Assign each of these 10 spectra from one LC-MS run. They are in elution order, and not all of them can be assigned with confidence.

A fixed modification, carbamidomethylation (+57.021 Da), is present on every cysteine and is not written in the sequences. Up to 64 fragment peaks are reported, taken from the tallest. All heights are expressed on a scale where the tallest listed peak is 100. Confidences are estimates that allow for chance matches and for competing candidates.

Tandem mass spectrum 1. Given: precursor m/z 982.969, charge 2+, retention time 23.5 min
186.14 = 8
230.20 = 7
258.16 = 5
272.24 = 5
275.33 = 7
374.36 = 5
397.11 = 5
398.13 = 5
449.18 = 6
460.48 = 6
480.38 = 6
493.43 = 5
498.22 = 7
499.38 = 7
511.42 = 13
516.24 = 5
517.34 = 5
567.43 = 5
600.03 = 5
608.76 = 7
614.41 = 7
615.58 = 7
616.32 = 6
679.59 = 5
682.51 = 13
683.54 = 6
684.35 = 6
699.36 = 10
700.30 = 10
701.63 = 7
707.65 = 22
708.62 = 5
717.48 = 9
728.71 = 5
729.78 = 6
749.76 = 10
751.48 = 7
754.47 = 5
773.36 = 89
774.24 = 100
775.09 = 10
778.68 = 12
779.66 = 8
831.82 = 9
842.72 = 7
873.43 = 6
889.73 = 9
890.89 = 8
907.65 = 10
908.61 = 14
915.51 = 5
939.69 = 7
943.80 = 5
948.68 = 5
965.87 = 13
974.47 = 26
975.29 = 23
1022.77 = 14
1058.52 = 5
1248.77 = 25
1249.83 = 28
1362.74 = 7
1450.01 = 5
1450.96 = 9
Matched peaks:
* 275.33 = y_2
* 374.36 = y_3
* 511.42 = y_4
* 707.65 = y_6
* 778.68 = y_7
* 907.65 = y_8
* 1022.77 = y_9
* 1248.77 = y_11
* 1362.74 = y_12
* 1450.01 = y_13
* 186.14 = b_2
* 516.24 = b_5
* 717.48 = b_7
* 1058.52 = b_10
* 258.16 = y_2-17
* 493.43 = y_4-18
* 889.73 = y_8-18
* 498.22 = b_5-18
* 499.38 = b_5-17
* 699.36 = b_7-18
* 700.30 = b_7-17
* 915.51 = a_9
* 708.62 = y_6 iso1
Matches:
- ANTQTSNPEN[Deamidated]EAPVHVQK (confidence 95%)
Elemental formula: C81H129N25O32 | Observed mass: 1963.923 Da

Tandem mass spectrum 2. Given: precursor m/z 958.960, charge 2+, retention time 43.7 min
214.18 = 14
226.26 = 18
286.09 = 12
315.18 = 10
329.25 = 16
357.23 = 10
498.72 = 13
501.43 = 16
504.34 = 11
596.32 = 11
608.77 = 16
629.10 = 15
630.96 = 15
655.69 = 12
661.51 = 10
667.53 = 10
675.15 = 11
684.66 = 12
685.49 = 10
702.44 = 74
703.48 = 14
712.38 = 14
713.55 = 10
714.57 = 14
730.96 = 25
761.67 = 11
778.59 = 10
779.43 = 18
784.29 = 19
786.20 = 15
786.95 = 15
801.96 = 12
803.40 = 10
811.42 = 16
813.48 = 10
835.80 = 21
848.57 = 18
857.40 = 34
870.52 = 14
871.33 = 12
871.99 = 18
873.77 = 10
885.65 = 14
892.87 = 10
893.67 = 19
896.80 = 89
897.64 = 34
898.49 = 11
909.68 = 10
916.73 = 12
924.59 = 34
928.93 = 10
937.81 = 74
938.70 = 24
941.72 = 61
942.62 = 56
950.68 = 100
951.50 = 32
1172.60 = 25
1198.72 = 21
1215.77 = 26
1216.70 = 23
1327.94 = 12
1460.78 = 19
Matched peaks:
* 702.44 = y_7
* 1460.78 = y_14
* 730.96 = y_14^2
* 214.18 = b_2
* 329.25 = b_3
* 779.43 = b_7
* 916.73 = b_8
* 1215.77 = b_11
* 857.40 = b_16^2
* 315.18 = y_3-18
* 813.48 = y_8-18
* 761.67 = b_7-18
* 1198.72 = b_11-17
* 703.48 = y_7 iso1
* 1216.70 = b_11 iso1
Matches:
- [Carbamyl]-GLDQPKPHGLETNGPQAD (confidence 35%)
Observed mass: 1915.905 Da

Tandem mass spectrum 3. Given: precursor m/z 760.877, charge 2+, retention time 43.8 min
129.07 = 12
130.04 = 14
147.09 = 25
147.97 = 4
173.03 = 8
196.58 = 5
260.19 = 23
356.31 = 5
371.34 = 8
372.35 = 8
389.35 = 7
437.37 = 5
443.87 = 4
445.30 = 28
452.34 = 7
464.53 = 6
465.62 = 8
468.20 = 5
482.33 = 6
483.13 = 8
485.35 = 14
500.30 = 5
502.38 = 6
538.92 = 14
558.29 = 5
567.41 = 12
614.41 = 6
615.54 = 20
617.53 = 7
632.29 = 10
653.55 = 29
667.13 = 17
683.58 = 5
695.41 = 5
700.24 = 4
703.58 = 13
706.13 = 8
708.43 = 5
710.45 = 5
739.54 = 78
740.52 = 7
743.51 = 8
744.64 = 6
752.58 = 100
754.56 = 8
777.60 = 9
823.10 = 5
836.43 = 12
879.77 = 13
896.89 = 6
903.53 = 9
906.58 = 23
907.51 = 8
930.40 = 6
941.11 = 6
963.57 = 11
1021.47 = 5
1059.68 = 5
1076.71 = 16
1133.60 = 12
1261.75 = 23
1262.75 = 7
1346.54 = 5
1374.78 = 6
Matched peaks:
* 147.09 = y_1
* 260.19 = y_2
* 445.30 = y_4
* 615.54 = y_6
* 653.55 = y_11^2
* 372.35 = b_3
* 500.30 = b_4
* 614.41 = b_5
* 777.60 = b_6
* 906.58 = b_7
* 963.57 = b_8
* 1076.71 = b_9
* 538.92 = b_9^2
* 1133.60 = b_10
* 567.41 = b_10^2
* 1261.75 = b_11
* 1374.78 = b_12
* 371.34 = y_3-17
* 482.33 = b_4-18
* 1059.68 = b_9-17
* 1262.75 = b_11 iso1
Matches:
- [Carbamyl]-GDRQNYEGLGQIK (confidence 70%)
Observed mass: 1519.739 Da

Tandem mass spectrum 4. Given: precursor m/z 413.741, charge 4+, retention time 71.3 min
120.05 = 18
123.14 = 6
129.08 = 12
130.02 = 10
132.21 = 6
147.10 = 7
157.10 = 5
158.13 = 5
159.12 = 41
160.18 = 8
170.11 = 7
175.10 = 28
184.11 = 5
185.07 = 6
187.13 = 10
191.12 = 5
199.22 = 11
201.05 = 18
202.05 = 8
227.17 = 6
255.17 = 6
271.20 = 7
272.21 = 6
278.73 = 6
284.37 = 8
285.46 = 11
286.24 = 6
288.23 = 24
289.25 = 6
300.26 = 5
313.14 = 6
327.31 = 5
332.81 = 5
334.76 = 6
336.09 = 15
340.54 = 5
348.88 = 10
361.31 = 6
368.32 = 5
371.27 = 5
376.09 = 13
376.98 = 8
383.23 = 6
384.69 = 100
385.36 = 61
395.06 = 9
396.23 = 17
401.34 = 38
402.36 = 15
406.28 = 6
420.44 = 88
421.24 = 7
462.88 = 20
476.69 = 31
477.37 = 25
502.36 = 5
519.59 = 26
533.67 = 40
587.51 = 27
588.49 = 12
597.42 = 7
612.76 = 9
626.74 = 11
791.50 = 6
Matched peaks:
* 175.10 = y_1
* 288.23 = y_2
* 401.34 = y_3
* 587.51 = y_4
* 384.69 = b_6^2
* 420.44 = b_7^2
* 476.69 = b_8^2
* 533.67 = b_9^2
* 271.20 = y_2-17
* 129.08 = a_1
* 201.05 = b_3^2 or y_3^2
* 626.74 = b_10^2 or y_10^2
* 159.12 = Imm-W
* 588.49 = y_4 iso1
Matches:
- RQDRPN[Deamidated]AILWLIR (confidence 90%)
- RQ[Deamidated]DRPNAILWLIR (confidence 5%)
The site of the modification is ambiguous.
Elemental formula: C74H122N24O19 | Observed mass: 1650.935 Da

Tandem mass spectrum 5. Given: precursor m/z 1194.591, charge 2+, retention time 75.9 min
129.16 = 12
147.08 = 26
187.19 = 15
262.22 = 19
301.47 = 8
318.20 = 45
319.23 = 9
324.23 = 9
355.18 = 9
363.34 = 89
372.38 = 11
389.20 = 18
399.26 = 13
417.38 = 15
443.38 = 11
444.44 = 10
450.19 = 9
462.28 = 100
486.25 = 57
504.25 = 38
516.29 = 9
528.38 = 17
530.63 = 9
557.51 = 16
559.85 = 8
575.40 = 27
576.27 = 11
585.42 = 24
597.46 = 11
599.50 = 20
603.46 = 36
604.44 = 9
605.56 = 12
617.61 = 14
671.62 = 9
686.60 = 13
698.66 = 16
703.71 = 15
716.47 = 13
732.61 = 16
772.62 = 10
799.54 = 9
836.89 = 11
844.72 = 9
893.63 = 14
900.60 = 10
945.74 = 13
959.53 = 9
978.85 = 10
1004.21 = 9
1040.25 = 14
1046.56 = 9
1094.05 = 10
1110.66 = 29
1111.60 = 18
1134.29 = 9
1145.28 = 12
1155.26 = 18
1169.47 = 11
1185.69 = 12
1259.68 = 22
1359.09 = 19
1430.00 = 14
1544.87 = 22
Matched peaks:
* 147.08 = y_1
* 262.22 = y_2
* 363.34 = y_3
* 462.28 = y_4
* 575.40 = y_5
* 1259.68 = y_11
* 1544.87 = y_14
* 836.89 = y_15^2
* 893.63 = y_16^2
* 187.19 = b_2
* 318.20 = b_3
* 389.20 = b_4
* 504.25 = b_5
* 603.46 = b_6
* 716.47 = b_7
* 959.53 = b_9
* 129.16 = y_1-18
* 486.25 = b_5-18
* 585.42 = b_6-18
* 1185.69 = parent-18^2
* 576.27 = y_5 iso1
* 604.44 = b_6 iso1
Matches:
- SVMADVLQN[Deamidated]AVNEANQQIVTDK (confidence 98%)
Elemental formula: C99H166N28O38S | Observed mass: 2387.167 Da

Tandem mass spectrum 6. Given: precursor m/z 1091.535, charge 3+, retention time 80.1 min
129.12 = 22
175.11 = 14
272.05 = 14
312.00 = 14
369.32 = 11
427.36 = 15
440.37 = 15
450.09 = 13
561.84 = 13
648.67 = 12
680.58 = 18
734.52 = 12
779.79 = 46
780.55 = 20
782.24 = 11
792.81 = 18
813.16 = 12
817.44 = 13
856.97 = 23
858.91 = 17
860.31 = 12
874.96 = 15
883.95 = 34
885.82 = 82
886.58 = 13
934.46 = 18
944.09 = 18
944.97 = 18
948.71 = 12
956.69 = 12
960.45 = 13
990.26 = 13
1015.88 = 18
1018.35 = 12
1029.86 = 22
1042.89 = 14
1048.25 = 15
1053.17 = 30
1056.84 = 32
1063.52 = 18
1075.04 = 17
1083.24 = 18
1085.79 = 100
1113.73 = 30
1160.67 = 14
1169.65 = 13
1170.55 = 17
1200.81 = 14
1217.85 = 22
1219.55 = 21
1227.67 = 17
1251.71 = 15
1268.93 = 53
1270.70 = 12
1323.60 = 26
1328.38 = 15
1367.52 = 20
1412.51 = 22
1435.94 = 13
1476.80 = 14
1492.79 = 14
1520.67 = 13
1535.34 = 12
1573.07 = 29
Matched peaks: -
Matches: no peptide assigned
Observed mass: 3271.583 Da

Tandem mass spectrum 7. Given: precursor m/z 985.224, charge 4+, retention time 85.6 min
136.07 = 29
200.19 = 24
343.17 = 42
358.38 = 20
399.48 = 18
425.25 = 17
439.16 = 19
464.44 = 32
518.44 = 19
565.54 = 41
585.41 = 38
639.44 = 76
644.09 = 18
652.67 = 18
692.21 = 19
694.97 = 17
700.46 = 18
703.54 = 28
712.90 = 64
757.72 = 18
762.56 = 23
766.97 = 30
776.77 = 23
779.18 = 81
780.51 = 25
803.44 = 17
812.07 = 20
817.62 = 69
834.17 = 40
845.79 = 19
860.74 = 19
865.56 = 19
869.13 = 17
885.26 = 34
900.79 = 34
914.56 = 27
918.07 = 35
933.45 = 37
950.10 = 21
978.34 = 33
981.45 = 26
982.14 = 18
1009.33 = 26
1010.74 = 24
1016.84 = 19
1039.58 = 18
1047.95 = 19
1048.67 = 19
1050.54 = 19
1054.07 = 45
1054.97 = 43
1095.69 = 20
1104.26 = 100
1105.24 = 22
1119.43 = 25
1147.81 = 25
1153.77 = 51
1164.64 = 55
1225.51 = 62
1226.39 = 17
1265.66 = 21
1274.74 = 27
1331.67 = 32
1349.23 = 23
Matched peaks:
* 464.44 = y_4
* 692.21 = y_6
* 779.18 = y_7
* 1050.54 = y_10
* 1164.64 = y_11
* 639.44 = y_12^2
* 712.90 = b_13^2
* 762.56 = b_14^2
* 812.07 = b_15^2
* 869.13 = b_16^2
* 1225.51 = b_23^2
* 1274.74 = b_24^2
* 1265.66 = b_24-18^2
* 1054.07 = b_20^2 or b_30^3
* 136.07 = Imm-Y
Matches:
- VSNKDGDDSEVDYVVNAGNKVQDVLLNGN[Deamidated]VSEVASMR (confidence 50%)
- VSNKDGDDSEVDYVVNAGNKVQDVLLN[Deamidated]GNVSEVASMR (confidence 30%)
The site of the modification is ambiguous.
Observed mass: 3936.867 Da

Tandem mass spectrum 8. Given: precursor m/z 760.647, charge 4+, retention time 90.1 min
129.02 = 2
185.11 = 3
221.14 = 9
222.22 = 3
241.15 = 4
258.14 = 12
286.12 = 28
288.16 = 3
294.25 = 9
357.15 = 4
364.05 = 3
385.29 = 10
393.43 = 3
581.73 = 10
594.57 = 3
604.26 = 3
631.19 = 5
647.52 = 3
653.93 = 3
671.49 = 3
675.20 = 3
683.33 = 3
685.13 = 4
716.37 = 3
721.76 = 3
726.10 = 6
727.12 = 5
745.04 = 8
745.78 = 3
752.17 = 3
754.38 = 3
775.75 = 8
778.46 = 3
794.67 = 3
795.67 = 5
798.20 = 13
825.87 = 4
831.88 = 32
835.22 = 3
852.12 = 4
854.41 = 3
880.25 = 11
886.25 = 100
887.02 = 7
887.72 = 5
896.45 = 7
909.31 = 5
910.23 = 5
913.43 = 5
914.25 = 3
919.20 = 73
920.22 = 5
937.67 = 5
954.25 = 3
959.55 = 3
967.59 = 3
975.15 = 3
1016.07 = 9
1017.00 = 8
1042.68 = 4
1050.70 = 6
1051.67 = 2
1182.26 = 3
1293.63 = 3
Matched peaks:
* 294.25 = y_2
* 393.43 = y_3
* 937.67 = y_8
* 1050.70 = y_9
* 726.10 = y_13^2
* 775.75 = y_14^2
* 798.20 = y_22^3
* 886.25 = y_24^3
* 919.20 = y_25^3
* 286.12 = b_3
* 385.29 = b_4
* 653.93 = b_12^2
* 795.67 = b_15^2
* 258.14 = a_3
* 831.88 = y_15^2 or y_23^3
* 880.25 = y_24-18^3 or y_24-17^3
* 1051.67 = y_9 iso1
Matches:
- N[Deamidated]GIVYTLDRTDGALVSANKLDDTVNVFK (confidence 98%)
Elemental formula: C133H215N35O46 | Observed mass: 3038.559 Da

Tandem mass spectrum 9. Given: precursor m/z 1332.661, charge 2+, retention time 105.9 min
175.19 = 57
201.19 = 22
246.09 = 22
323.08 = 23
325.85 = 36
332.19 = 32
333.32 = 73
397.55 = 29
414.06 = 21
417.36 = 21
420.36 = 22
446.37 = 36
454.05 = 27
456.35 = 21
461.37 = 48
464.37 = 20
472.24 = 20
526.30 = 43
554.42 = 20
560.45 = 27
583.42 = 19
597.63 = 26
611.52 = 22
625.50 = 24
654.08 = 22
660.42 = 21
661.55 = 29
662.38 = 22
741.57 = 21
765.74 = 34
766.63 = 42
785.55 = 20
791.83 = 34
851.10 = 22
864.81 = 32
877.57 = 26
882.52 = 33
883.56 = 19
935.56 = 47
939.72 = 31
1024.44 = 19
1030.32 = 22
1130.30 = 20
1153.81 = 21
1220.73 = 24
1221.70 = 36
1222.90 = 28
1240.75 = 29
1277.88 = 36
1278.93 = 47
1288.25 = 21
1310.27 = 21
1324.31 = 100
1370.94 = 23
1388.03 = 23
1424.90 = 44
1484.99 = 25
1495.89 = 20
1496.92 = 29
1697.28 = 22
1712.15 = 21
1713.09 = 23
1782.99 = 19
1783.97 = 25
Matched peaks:
* 175.19 = y_1
* 246.09 = y_2
* 333.32 = y_3
* 461.37 = y_4
* 560.45 = y_5
* 661.55 = y_6
* 877.57 = y_8
* 1024.44 = y_9
* 1220.73 = y_11
* 1277.88 = y_12
* 1424.90 = y_13
* 1495.89 = y_14
* 1712.15 = y_16
* 1782.99 = y_17
* 397.55 = b_4
* 526.30 = b_5
* 625.50 = b_6
* 882.52 = b_9
* 1240.75 = b_13
* 1388.03 = b_14
* 935.56 = b_10-18
* 883.56 = b_9 iso1
* 1713.09 = y_16 iso1
* 1783.97 = y_17 iso1
Matches:
- APLDEVGTVASQ[Deamidated]AFGPVFSETVQSAR (confidence 95%)
Elemental formula: C117H182N30O41 | Observed mass: 2663.307 Da

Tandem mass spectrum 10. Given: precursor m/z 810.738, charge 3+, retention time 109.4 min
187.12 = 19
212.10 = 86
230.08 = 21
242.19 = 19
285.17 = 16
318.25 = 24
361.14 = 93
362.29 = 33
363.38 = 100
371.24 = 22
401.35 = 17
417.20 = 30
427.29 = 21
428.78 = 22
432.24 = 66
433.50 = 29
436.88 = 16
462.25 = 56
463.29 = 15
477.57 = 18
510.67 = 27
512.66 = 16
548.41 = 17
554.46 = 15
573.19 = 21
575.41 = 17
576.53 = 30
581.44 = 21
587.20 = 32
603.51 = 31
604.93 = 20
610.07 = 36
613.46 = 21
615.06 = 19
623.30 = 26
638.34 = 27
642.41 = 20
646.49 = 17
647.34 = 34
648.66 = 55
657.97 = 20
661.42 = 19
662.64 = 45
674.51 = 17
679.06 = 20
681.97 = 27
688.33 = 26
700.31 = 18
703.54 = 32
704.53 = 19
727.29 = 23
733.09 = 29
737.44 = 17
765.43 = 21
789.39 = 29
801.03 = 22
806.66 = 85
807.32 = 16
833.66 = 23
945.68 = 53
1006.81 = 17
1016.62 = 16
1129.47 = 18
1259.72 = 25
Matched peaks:
* 363.38 = y_3
* 462.25 = y_4
* 575.41 = y_5
* 703.54 = y_6
* 945.68 = y_8
* 1016.62 = y_9
* 1259.72 = y_11
* 230.08 = b_2
* 361.14 = b_3
* 432.24 = b_4
* 646.49 = b_6
* 212.10 = b_2-18
* 362.29 = b_3 iso1
* 463.29 = y_4 iso1
Matches:
- [Carbamyl]-SVMADVLQNAVNEANQQIVTDK (confidence 90%)
Elemental formula: C100H168N30O38S | Observed mass: 2429.192 Da

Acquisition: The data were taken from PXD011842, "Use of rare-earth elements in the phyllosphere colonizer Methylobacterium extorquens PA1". The sample was obtained from Methylorubrum extorquens PA1. Sample conditions: strain: PA1; material: bacterial cells. Proteins were cut into peptides with trypsin. Recorded with HCD fragmentation (instrument: Orbitrap Fusion). Fragment tolerance: 0.5 m/z.